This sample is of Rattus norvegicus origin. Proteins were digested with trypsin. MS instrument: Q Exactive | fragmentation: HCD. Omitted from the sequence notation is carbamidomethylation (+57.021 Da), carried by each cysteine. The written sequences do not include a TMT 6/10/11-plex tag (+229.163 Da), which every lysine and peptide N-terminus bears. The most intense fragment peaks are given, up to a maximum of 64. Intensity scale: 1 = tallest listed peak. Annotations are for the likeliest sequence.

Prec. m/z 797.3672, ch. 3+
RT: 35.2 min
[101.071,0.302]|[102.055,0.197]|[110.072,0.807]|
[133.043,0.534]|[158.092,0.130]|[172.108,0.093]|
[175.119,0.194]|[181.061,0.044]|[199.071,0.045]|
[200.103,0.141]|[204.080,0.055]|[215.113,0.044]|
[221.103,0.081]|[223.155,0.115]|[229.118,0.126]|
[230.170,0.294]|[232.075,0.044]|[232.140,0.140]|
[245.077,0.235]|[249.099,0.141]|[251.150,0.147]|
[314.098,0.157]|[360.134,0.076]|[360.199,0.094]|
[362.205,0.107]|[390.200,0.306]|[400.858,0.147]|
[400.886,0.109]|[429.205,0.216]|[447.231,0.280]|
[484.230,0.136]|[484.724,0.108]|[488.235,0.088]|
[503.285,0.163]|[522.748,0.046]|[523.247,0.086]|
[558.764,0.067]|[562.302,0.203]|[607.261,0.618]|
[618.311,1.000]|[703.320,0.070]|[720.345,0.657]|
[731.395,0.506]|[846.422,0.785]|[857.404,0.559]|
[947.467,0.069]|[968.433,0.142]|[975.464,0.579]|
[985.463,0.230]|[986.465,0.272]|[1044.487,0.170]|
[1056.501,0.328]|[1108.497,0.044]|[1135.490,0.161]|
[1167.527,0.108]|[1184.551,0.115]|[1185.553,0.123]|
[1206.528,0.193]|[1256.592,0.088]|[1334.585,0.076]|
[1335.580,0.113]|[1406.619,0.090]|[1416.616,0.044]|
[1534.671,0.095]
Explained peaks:
ion	m/z
y1	175.119
y2	232.140
y3	360.199
y4	447.231
y5	607.261
y6	720.345
y7	857.404
y7 2+	429.205
y8	985.463
y9	1056.501
y10	1184.551
b1	390.200
b2	503.285
b3	618.311
b4	731.395
b5	846.422
b6	975.464
b7	1135.490
b8	1206.528
b9	1334.585
b17 2+	1108.497
y1-NH3	158.092
y2-NH3	215.113
y6-NH3	703.320
y8-NH3	968.433
y8-H2O 2+	484.230
y8-NH3 2+	484.724
y10-NH3	1167.527
a1	362.205
a6	947.467
int AQ-CO	172.108
int AQ	200.103
int CA-CO	204.080
int HL-CO	223.155
int ID	229.118
int CA	232.075
int DE	245.077
int HL	251.150
int CAQ	360.134
immonium Q	101.071
immonium E	102.055
immonium H	110.072
immonium C(cam)	133.043
tag ion	230.170
y8 M+1	986.465
y10 M+1	1185.553
b9 M+1	1335.580
Putative IDs:
1. CIDIDECAQAQHLCSQGR (confidence 0.99)
Chemical formula: C92[13C]4H157N30[15N]O34S3
Calculated mass: 2389.0776 Da
Precursor mass error: +0.9 ppm
From protein: Latent-transforming growth factor beta-binding protein 1 (Ltbp1, Q00918)
Species: Rattus norvegicus